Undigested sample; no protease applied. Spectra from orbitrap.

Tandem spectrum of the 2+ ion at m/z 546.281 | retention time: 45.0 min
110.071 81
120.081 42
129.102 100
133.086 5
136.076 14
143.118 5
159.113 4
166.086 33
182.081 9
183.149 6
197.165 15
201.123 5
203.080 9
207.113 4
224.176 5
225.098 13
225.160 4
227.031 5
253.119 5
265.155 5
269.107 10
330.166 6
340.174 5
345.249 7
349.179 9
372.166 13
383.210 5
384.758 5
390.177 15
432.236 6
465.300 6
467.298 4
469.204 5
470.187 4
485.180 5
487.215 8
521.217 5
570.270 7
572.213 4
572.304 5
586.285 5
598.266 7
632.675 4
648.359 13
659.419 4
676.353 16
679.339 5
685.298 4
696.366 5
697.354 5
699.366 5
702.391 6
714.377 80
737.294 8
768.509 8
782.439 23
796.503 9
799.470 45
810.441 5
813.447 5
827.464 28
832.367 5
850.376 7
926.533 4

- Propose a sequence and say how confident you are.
  KLISEMHSF (very strong, 99%)

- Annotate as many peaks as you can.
  110.071: Imm-H, 120.081: Imm-F, 166.086: y1, 224.176: b2-H2O, 225.160: b2-NH3, 253.119: y2, 330.166: int. ISE, 372.166: y3-H2O, 390.177: y3, 485.180: int. SEMH, 521.217: y4, 702.391: b6, 737.294: y6, 832.367: y7-H2O, 850.376: y7

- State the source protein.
  Gamma-interferon-inducible protein 16 (IFI16, Q16666), residues 377 to 385.